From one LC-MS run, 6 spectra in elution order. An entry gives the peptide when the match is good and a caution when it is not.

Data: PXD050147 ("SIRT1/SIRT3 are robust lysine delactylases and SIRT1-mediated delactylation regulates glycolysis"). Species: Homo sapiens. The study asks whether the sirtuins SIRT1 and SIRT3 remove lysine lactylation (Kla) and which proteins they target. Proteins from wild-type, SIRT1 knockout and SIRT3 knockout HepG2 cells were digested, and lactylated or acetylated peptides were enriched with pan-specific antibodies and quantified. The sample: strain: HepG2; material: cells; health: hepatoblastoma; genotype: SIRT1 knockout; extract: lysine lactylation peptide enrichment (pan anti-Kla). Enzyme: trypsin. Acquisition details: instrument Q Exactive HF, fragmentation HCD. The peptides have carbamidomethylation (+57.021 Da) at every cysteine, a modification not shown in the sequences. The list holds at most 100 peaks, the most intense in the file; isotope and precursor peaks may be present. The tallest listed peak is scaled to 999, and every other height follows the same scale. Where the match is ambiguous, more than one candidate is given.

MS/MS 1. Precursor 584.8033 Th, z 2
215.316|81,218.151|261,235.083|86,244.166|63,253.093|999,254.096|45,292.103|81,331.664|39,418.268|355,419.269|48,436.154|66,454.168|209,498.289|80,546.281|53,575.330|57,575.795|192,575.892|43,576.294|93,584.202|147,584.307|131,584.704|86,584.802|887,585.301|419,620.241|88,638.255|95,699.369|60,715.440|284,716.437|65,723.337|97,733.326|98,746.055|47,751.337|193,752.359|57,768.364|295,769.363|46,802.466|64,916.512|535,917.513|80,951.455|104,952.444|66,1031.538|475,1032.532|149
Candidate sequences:
  HDGGSPSIK[Lactyl]AK (0.75)
Fragment annotation:
253.093 → b2
584.802 → prec²⁺
916.512 → y9
1031.538 → y10
585.301 → prec²⁺ iso1
418.268 → y3
715.440 → y6
218.151 → y2
454.168 → b5
751.337 → b8
575.795 → prec-H2O²⁺
1032.532 → y10 iso1
951.455 → b9
733.326 → b8-H2O
638.255 → b7
576.294 → prec-H2O²⁺ iso1
620.241 → b7-H2O
235.083 → b2-H2O
292.103 → b3-H2O
917.513 → y9 iso1
436.154 → b5-H2O
802.466 → y7
419.269 → y3 iso1
254.096 → b2 iso1

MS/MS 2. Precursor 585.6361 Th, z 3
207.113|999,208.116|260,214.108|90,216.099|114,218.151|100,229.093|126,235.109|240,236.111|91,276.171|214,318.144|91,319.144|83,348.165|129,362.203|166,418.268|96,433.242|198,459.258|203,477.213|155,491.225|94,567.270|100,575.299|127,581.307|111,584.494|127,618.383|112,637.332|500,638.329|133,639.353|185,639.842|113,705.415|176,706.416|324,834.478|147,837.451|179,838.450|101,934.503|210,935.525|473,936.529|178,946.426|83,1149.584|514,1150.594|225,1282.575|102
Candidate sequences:
  TGGNFKPSQK[Lactyl]GFAGGTK selected as M+1 (0.40)
Fragment annotation:
1149.584 → y11
637.332 → y7
1150.594 → y11 iso1
433.242 → y5
639.353 → y12²⁺
837.451 → y8
362.203 → y4
477.213 → b5
575.299 → y11²⁺
229.093 → int. GGN
216.099 → b3
838.450 → y8 iso1
319.144 → int. GNF

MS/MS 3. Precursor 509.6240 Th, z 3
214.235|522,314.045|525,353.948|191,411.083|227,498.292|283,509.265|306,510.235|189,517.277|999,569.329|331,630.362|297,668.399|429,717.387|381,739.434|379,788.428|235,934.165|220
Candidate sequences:
  APVTK[Lactyl]VAASIGNAQK (0.35)
Fragment annotation:
517.277 → y5
668.399 → b6
717.387 → y7
739.434 → b7
569.329 → b5
630.362 → y6
498.292 → int. PVTK[Lactyl]
788.428 → y8

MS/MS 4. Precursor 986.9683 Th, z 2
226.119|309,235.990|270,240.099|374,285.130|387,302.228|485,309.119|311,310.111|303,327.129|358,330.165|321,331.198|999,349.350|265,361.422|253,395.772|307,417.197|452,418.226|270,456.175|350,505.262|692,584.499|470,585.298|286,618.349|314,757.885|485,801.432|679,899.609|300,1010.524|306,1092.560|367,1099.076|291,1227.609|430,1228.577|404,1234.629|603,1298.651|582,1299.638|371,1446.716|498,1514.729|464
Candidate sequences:
  EQSEK[Lactyl]AAM[Oxidation]YDIISSPSK selected as M+1 (0.40)
Fragment annotation:
331.198 → y3
505.262 → y5
1234.629 → y12-CH4SO
1298.651 → y12
417.197 → int. SEK[Lactyl]
1227.609 → y11
240.099 → b2-H2O
1092.560 → y10-CH4SO
327.129 → b3-H2O
456.175 → b4-H2O
618.349 → y6
418.226 → y4

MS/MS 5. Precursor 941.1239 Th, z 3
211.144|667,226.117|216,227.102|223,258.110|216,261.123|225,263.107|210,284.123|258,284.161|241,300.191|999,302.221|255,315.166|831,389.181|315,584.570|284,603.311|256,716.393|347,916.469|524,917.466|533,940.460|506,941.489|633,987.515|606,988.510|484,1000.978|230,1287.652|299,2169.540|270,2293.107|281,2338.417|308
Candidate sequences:
  NK[Lactyl]SEDSTKDDIDLDALAAEIEGAGAAK selected as M+2 (0.30)
  NKSEDSTK[Lactyl]DDIDLDALAAEIEGAGAAK selected as M+2 (0.10)
Positional isomers that this scan does not fully resolve.
Fragment annotation for the first candidate:
315.166 → b2
987.515 → y11
917.466 → y10 iso1
916.469 → y10
988.510 → y11 iso1
716.393 → y8
603.311 → y7
258.110 → int. EGA

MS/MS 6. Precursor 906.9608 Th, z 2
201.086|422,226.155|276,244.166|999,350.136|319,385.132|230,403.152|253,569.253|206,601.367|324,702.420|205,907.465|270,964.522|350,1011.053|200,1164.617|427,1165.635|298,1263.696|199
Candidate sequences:
  AESDFVK[Lactyl]FDTPFLPK (0.90)
Mods: lactylation on K7
Fragment annotation:
244.166 → y2
1164.617 → y9
201.086 → b2
964.522 → y8
601.367 → y5
350.136 → int. SDF
226.155 → y2-H2O
403.152 → b4
385.132 → b4-H2O
702.420 → y6
1263.696 → y10